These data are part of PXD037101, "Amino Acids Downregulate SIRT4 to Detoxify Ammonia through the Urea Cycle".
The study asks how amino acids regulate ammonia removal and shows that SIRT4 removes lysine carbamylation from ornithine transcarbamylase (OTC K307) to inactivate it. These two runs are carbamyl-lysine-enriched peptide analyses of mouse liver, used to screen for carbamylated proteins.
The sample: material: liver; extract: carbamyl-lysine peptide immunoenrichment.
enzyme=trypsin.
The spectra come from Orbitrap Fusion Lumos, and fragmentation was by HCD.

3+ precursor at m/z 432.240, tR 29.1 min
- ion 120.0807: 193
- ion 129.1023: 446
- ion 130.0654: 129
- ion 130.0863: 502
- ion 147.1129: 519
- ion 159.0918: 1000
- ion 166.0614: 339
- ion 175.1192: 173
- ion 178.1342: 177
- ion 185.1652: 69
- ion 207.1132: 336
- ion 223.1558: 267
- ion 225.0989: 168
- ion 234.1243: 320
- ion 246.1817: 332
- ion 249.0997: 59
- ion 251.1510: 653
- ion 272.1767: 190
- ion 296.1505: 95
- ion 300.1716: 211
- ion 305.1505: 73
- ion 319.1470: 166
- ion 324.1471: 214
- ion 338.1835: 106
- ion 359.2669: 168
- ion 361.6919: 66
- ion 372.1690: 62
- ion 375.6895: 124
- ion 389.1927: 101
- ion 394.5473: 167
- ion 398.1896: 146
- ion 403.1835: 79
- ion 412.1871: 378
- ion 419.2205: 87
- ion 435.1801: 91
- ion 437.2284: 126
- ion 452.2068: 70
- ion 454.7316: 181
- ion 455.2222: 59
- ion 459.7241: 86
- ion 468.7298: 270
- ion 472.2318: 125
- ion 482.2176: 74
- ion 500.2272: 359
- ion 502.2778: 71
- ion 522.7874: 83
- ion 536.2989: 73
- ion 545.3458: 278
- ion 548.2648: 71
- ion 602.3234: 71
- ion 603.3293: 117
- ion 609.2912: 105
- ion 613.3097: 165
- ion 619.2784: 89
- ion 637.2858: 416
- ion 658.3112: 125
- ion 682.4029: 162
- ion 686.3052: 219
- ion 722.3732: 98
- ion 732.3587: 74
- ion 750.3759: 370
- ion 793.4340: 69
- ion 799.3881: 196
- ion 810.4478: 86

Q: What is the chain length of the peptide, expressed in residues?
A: A total of 10 residues.

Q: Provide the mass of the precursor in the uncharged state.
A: By the relation M = (m/z − 1.00728) × 3, M is 1293.698 Da.

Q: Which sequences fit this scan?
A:
* LHSFQHWLVK - secure, 99%

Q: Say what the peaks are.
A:
- immonium F, 120.0807
- y1-H2O, 129.1023
- y1-NH3, 130.0863
- y1, 147.1129
- immonium W, 159.0918
- a2, 223.1558
- HS internal, 225.0989
- b4-H2O(2+), 234.1243
- y2, 246.1817
- b2, 251.1510
- WL-CO internal, 272.1767
- HW-CO internal, 296.1505
- WL internal, 300.1716
- HW internal, 324.1471
- b3, 338.1835
- y3, 359.2669
- HSF internal, 372.1690
- b6(2+), 375.6895
- y9(3+), 394.5473
- HWL internal, 437.2284
- QHW internal, 452.2068
- b7-H2O(2+), 459.7241
- b7(2+), 468.7298
- HSFQ internal, 500.2272
- y8(2+), 522.7874
- HWLV internal, 536.2989
- y4, 545.3458
- b5, 613.3097
- y5, 682.4029
- a6, 722.3732
- b6-H2O, 732.3587
- b6, 750.3759
- y6-NH3, 793.4340